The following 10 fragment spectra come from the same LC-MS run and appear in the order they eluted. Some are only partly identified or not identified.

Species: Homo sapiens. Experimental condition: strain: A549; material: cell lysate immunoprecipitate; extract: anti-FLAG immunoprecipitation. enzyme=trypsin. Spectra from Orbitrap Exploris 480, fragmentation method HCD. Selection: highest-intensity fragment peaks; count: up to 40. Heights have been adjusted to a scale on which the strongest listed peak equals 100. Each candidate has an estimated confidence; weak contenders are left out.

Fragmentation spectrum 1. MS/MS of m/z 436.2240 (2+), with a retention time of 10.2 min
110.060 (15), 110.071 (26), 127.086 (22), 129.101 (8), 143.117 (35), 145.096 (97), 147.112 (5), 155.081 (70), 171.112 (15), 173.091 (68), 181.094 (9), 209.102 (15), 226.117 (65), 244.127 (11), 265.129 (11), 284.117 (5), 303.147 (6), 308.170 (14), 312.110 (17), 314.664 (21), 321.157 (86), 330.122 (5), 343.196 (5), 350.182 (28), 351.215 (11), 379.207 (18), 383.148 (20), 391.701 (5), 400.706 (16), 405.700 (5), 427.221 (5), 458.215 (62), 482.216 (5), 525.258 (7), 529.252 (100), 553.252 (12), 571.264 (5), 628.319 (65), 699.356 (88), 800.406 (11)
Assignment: ATAVAHC[+71.0371]K - 90%
Peak assignments:
ion	m/z
imm. H	110.07
y1-H2O	129.10
internal-AV-CO	143.12
a2	145.10
y1	147.11
b2-H2O	155.08
internal-AV	171.11
b2	173.09
internal-AH	209.10
b3-H2O	226.12
b3	244.13
y4²⁺	265.13
internal-HC[+71.0371]-CO	284.12
y2-H2O	303.15
internal-VAH	308.17
internal-HC[+71.0371]	312.11
y5²⁺	314.66
y2	321.16
b4	343.20
y6²⁺	350.18
internal-AVAH	379.21
internal-AHC[+71.0371]	383.15
y7-H2O²⁺	391.70
y7²⁺	400.71
precursor-H2O²⁺	427.22
y3	458.22
internal-VAHC[+71.0371]	482.22
y4	529.25
y5	628.32
y6	699.36
y7	800.41

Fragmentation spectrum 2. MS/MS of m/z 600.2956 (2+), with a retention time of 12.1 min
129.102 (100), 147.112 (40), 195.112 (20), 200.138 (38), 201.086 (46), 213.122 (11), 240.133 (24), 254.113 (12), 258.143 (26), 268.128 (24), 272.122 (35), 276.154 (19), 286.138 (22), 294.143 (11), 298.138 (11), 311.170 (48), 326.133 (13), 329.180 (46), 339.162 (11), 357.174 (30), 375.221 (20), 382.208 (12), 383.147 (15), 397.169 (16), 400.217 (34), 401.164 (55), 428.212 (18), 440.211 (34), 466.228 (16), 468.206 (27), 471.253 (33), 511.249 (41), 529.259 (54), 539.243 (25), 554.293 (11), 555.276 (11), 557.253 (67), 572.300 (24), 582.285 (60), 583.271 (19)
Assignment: AKEAAEQD(-18.01)VEK - 70%; AKEAAE(-18.01)QDVEK - 15%
These differ only in where the modification sits.
Peak assignments (best match):
ion	m/z
y1-H2O	129.10
y1	147.11
b2	200.14
internal-EAA-H2O	254.11
y2-H2O	258.14
internal-EAA	272.12
y2	276.15
b3-H2O	311.17
internal-D(-18.01)VE	326.13
b3	329.18
y3	375.22
b4-H2O	382.21
b4	400.22
internal-EAAE	401.16
b5	471.25
b6-H2O	582.29
b6-NH3	583.27

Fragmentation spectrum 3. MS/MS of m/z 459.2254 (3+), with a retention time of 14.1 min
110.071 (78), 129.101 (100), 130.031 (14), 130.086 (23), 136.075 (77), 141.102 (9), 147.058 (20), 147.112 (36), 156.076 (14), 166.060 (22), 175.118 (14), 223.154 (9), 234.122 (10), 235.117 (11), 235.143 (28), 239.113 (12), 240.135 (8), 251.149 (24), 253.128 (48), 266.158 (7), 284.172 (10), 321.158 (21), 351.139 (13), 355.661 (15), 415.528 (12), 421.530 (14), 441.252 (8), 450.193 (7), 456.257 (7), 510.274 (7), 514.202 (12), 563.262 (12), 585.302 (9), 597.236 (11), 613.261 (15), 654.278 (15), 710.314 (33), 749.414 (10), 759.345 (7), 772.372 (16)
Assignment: IHTGEKPYQ[+0.9840]C[+71.0371]K - 45%; LHTGEKPYQ[+0.9840]C[+71.0371]K - 45%
Mass alone cannot separate the I and L versions.
Peak assignments (best match):
ion	m/z
imm. H	110.07
y1-H2O	129.10
y1-NH3	130.09
imm. Y	136.08
y1	147.11
a2	223.15
internal-HT	239.11
b2	251.15
y2	321.16
y5²⁺	355.66
y10³⁺	421.53
y9²⁺	563.26
y4	613.26
y5	710.31

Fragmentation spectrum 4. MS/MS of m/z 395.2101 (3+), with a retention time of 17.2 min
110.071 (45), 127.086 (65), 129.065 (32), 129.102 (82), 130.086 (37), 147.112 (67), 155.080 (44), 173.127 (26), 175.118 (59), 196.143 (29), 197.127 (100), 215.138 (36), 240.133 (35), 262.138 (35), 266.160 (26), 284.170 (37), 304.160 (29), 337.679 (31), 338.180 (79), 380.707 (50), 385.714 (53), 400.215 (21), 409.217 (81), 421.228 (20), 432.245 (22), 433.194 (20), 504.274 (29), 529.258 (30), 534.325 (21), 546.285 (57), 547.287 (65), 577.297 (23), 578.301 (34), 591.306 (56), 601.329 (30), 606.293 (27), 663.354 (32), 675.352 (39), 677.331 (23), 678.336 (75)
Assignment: (-18.01)-EGVVGPELHHK - 70%
Peak assignments:
ion	m/z
imm. H	110.07
y1-H2O	129.10
y1-NH3	130.09
y1	147.11
a3	240.13
y2-H2O	266.16
y2	284.17
y6²⁺	380.71
y7-H2O²⁺	400.22
y7²⁺	409.22
y3	421.23
y5	663.35

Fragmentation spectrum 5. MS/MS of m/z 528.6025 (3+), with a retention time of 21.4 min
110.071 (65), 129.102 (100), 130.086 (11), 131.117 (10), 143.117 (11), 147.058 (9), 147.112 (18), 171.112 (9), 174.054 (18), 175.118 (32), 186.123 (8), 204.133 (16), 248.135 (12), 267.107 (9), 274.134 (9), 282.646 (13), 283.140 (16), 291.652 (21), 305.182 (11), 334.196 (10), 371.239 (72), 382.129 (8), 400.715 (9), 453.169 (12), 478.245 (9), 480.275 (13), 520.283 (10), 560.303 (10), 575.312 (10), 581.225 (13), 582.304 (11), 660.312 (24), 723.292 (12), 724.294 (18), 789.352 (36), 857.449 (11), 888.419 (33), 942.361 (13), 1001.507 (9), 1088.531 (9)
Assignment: KASAHSIVEC[+71.0371]DPVR at M+1 - 90%
Peak assignments:
ion	m/z
imm. H	110.07
y1	175.12
y3²⁺	186.12
b5²⁺	248.14
b6-H2O²⁺	282.65
b6-NH3²⁺	283.14
b6²⁺	291.65
y3	371.24
y5	660.31
y6	789.35
y7	888.42
y8	1001.51
y9	1088.53

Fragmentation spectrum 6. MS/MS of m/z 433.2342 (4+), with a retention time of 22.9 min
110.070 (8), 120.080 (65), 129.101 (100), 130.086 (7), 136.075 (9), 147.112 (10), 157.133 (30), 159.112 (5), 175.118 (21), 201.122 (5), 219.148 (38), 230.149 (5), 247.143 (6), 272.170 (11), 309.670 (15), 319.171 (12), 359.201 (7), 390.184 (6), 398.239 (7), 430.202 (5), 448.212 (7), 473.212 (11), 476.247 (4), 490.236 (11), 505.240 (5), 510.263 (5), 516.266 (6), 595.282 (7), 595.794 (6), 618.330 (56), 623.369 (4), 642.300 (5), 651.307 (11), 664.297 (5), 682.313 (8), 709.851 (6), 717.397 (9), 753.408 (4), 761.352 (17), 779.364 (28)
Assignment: AIKVEQAT(-18.01)KPSFESGR - 25%; AIKVE(-18.01)QATKPSFESGR - 10%
These differ only in where the modification sits.
Peak assignments (best match):
ion	m/z
imm. F	120.08
a2	157.13
y1	175.12
y3	319.17
y7²⁺	390.18
y4-H2O	430.20
y4	448.21
y5	595.28
y12-NH3²⁺	651.31
y6-H2O	664.30
y6	682.31
y7-H2O	761.35
y7	779.36

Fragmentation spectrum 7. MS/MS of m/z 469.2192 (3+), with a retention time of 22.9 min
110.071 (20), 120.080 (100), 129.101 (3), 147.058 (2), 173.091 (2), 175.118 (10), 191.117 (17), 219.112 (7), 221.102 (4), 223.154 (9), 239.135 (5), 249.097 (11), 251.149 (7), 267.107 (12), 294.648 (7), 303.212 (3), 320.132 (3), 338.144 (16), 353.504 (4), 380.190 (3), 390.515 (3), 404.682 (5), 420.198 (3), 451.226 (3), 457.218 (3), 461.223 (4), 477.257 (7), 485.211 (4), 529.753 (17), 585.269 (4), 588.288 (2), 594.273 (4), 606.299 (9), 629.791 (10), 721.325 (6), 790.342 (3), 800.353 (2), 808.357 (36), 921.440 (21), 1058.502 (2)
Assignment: FAEHISDEC[+71.0371]KR - 90%
Peak assignments:
ion	m/z
imm. H	110.07
imm. F	120.08
y1	175.12
a2	191.12
b2	219.11
internal-HI-CO	223.15
y3²⁺	239.14
internal-EH-H2O	249.10
internal-HI	251.15
internal-EH	267.11
y4-H2O²⁺	294.65
y2	303.21
internal-AEH-H2O	320.13
internal-AEH	338.14
y8³⁺	353.50
internal-EHI	380.19
y6²⁺	404.68
y10³⁺	420.20
internal-AEHI	451.23
a4	457.22
y7²⁺	461.22
y3	477.26
b4	485.21
y8²⁺	529.75
y9-H2O²⁺	585.27
y4-H2O	588.29
y9²⁺	594.27
y4	606.30
y10²⁺	629.79
y5	721.33
y6-H2O	790.34
b7	800.35
y6	808.36
y7	921.44
y8	1058.50

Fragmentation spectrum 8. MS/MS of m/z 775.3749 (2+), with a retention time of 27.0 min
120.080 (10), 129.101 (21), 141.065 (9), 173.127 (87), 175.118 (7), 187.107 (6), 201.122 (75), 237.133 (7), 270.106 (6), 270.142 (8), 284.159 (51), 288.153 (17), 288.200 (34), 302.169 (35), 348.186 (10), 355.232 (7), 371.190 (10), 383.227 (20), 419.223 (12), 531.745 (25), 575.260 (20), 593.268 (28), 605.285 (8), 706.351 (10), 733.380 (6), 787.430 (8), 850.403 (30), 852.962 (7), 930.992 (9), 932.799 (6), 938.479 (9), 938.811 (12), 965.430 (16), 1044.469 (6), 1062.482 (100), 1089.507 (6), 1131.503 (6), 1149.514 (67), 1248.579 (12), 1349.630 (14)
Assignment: TVTVSPDGSLC[+71.0371]ASGGK - 90%
Peak assignments:
ion	m/z
y1-H2O	129.10
a2	173.13
y2-NH3	187.11
b2	201.12
internal-PDG	270.11
internal-TVS-H2O	270.14
b3-H2O	284.16
internal-TVS	288.15
b3	302.17
y4	348.19
b4-H2O	383.23
y5	419.22
y11²⁺	531.75
y12²⁺	575.26
y6	593.27
y7	706.35
y9	850.40
y10	965.43
y11-H2O	1044.47
y11	1062.48
y12-H2O	1131.50
y12	1149.51
y13	1248.58
y14	1349.63

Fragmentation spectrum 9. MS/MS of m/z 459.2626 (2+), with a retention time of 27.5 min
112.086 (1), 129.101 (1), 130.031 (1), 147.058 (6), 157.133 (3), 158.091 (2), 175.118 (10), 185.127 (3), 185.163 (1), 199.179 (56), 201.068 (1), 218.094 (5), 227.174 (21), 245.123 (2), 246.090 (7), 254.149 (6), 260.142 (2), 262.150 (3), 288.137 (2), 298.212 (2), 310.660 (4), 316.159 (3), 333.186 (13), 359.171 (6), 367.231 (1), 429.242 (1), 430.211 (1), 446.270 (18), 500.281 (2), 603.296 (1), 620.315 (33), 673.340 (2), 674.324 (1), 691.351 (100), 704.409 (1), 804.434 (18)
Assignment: LLAC[+71.0371]IASR - 90%
Peak assignments:
ion	m/z
imm. R-NH3	112.09
internal-LA-CO	157.13
y1-NH3	158.09
y1	175.12
internal-LA	185.13
a2	199.18
internal-AC[+71.0371]-CO	218.09
b2	227.17
y2-NH3	245.12
internal-AC[+71.0371]	246.09
internal-C[+71.0371]I-CO	260.14
y2	262.15
internal-C[+71.0371]I	288.14
b3	298.21
y5²⁺	310.66
y3-NH3	316.16
y3	333.19
internal-LAC[+71.0371]	359.17
y4-NH3	429.24
internal-AC[+71.0371]IA	430.21
y4	446.27
y5	620.32
y6-H2O	673.34
y6-NH3	674.32
y6	691.35
y7	804.43

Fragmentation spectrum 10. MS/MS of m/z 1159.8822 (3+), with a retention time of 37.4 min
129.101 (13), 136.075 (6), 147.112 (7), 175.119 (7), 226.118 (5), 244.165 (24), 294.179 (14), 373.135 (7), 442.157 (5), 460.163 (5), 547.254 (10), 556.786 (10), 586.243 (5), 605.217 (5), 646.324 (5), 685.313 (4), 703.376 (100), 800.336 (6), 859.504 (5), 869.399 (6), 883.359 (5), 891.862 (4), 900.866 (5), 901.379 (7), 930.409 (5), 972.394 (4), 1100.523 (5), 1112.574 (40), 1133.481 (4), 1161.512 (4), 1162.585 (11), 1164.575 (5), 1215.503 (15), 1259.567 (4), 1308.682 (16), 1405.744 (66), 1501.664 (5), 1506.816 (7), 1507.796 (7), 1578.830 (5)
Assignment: DSSTSYTETKDPSSGQEVATPPVPQLQVC[+71.0371]EPK at M+1 - 90%
Peak assignments:
ion	m/z
y1-H2O	129.10
imm. Y	136.08
y1	147.11
internal-PQ	226.12
y2	244.17
internal-PPV	294.18
b4-H2O	373.14
b5-H2O	460.16
y4	547.25
y9²⁺	556.79
internal-PSSGQE	586.24
y5	646.32
y12²⁺	703.38
b17-H2O²⁺	891.86
b17²⁺	900.87
b9	972.39
y9	1112.57
b22²⁺	1133.48
b11	1215.50
y11	1308.68
y12	1405.74
y13	1506.82